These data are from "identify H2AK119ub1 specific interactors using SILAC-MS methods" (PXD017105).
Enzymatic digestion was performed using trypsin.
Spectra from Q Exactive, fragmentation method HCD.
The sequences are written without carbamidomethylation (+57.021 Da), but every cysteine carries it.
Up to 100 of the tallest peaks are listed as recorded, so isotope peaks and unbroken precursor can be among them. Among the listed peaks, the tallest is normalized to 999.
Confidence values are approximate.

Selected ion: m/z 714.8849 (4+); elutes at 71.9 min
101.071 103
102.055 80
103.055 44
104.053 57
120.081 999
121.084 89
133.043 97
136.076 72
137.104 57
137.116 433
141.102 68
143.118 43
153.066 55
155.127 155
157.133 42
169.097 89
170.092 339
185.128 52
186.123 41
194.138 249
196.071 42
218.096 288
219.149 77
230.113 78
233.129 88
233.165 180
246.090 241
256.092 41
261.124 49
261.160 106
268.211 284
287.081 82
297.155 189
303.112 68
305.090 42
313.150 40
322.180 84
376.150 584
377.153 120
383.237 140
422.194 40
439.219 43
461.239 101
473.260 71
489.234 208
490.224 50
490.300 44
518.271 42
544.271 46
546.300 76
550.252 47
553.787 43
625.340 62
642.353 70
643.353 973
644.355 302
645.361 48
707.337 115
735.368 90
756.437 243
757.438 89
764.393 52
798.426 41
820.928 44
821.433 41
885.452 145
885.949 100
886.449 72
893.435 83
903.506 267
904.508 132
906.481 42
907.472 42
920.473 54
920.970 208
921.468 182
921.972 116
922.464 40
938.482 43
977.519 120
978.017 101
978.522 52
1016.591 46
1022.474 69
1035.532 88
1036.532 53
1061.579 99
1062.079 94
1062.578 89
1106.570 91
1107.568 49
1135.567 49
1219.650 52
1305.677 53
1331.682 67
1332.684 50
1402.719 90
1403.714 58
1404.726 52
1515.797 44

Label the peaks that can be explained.
| m/z | ion |
|---|---|
| 155.127 | y1 +K[Label:13C(6)15N(2)] |
| 268.211 | y2 +L |
| 383.237 | y3 +D |
| 546.300 | y4 +Y |
| 643.353 | y5 +P |
| 322.180 | y5^2 |
| 756.437 | y6 +L |
| 903.506 | y7 +F |
| 1016.591 | y8 +L |
| 1061.579 | y18^2 |
| 246.090 | b2 +NM |
| 303.112 | b3 +G |
| 439.219 | b4 +K[Label:13C(6)15N(2)] |
| 735.368 | b7 +PAQ |
| 764.393 | b14^2 |
| 820.928 | b15^2 +L |
| 885.452 | b16^2 +E |
| 920.970 | b17^2 +A |
| 977.519 | b18^2 +L |
| 137.116 | y1-H2O |
| 625.340 | y5-H2O |
| 422.194 | b4-NH3 |
| 218.096 | a2 |
| 141.102 | int. PA-CO |
| 157.133 | int. AL-CO |
| 169.097 | int. PA |
| 185.128 | int. AL |
| 194.138 | int. GK[Label:13C(6)15N(2)] |
| 233.129 | int. PY-CO |
| 233.165 | int. LF-CO |
| 261.124 | int. PY |
| 261.160 | int. LF |
| 297.155 | int. PAQ |
| 376.150 | int. PYD |
| 461.239 | int. EALF |
| 489.234 | int. LPYD |
| 101.071 | imm(Q) |
| 102.055 | imm(E) |
| 104.053 | imm(M) |
| 120.081 | imm(F) |
| 136.076 | imm(Y) |
| 121.084 | imm(F) 13C |
| 377.153 | int. PYD 13C |
| 644.355 | y5 13C |
| 645.361 | y5 13C2 |
| 757.438 | y6 13C |
| 821.433 | b15^2 13C |
| 885.949 | b16^2 13C |
| 886.449 | b16^2 13C2 |
| 904.508 | y7 13C |
| 921.468 | b17^2 13C |
| 921.972 | b17^2 13C2 |
| 978.017 | b18^2 13C |
| 978.522 | b18^2 13C2 |
| 1062.079 | y18^2 13C |
| 1062.578 | y18^2 13C2 |

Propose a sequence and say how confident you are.
NMGK[Label:13C(6)15N(2)]PAQPALSR[Label:13C(6)15N(4)]EELEALFLPYDLK[Label:13C(6)15N(2)]
Certainty: near certain, 99%

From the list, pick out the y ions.
y1, y2, y3, y4, y5, y6, y7, y8 and y18.

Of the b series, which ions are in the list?
b2, b3, b4, b7, b14, b15, b16, b17 and b18.